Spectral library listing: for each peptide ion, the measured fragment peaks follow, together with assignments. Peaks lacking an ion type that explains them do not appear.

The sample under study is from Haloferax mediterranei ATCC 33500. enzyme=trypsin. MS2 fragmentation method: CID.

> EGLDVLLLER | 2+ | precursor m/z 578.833
72.080 / 36% [imm(V)]; 86.096 / 89% [imm(L/I)]; 102.056 / 10% [a(1)]; 112.087 / 4% [imm(R-17)]; 159.075 / 4% [a(2)]; 169.060 / 26% [b(2)-18];
175.118 / 31% [y(1)]; 187.071 / 58% [b(2)]; 227.175 / 5% [int LL]; 282.145 / 24% [b(3)-18]; 287.135 / 9% [y(2)-17]; 300.155 / 11% [b(3)];
304.163 / 35% [y(2)]; 326.245 / 5% [int VLL]; 397.172 / 39% [b(4)-18]; 415.178 / 21% [b(4)]; 417.247 / 63% [y(3)]; 486.256 / 14% [a(5)];
496.240 / 50% [b(5)-18]; 514.253 / 19% [b(5)]; 530.328 / 95% [y(4)]; 569.823 / 9% [prec-18^2]; 609.318 / 21% [b(6)-18]; 627.338 / 6% [b(6)];
643.412 / 100% [y(5)]; 722.403 / 5% [b(7)-18]; 740.416 / 5% [b(7)]; 742.482 / 24% [y(6)]; 835.482 / 7% [b(8)-18]; 857.509 / 32% [y(7)];
970.581 / 8% [y(8)]
Assignment confidence: high, 99%

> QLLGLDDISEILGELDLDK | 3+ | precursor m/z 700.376
60.044 / 3% [imm(S)]; 74.060 / 4% [y(1)^2]; 84.043 / 5% [imm(E-18)]; 86.096 / 100% [imm(L/I)]; 147.114 / 4% [y(1)]; 199.070 / 10% [int SE-18];
214.155 / 4% [a(2)]; 217.082 / 5% [int SE]; 242.150 / 4% [b(2)]; 262.139 / 6% [y(2)]; 300.154 / 10% [int LGE]; 355.229 / 6% [b(3)];
443.235 / 2% [y(8)-17^2]; 451.742 / 6% [y(8)^2]; 490.249 / 3% [y(4)]; 508.318 / 2% [b(5)-17]; 603.333 / 5% [y(5)]; 732.373 / 7% [y(6)];
737.370 / 3% [b(7)-18]; 738.367 / 9% [b(7)-17]; 755.389 / 2% [b(7)]; 789.395 / 22% [y(7)]; 851.443 / 2% [b(8)-17]; 868.473 / 4% [b(8)];
902.473 / 13% [y(8)]; 937.490 / 3% [b(9)-18]; 997.555 / 2% [y(9)-18]; 1015.576 / 2% [y(9)]; 1066.525 / 4% [b(10)-18]; 1084.552 / 13% [b(10)];
1179.619 / 4% [b(11)-18]; 1197.638 / 3% [b(11)]; 1213.623 / 3% [y(11)-18]
Assignment confidence: high, 99%

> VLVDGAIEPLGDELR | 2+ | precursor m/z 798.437
70.064 / 15% [imm(P)]; 72.079 / 30% [imm(V)]; 86.096 / 17% [imm(L/I)]; 185.165 / 68% [a(2)]; 213.160 / 100% [b(2)]; 272.123 / 17% [int VDG];
288.206 / 9% [y(2)]; 312.228 / 25% [b(3)]; 358.162 / 9% [int DEL]; 385.208 / 17% [int LVDG]; 427.258 / 17% [b(4)]; 484.278 / 17% [b(5)];
555.316 / 39% [b(6)]; 589.301 / 17% [y(5)]; 640.402 / 10% [a(7)]; 668.400 / 35% [b(7)]; 692.353 / 41% [y(13)^2]; 779.420 / 9% [b(8)-18];
928.475 / 75% [y(8)]; 1041.554 / 51% [y(9)]; 1169.628 / 17% [y(11)]; 1284.636 / 24% [y(12)]; 1285.648 / 28% [y(12)+i]; 1383.687 / 8% [y(13)]
Assignment confidence: high, 99%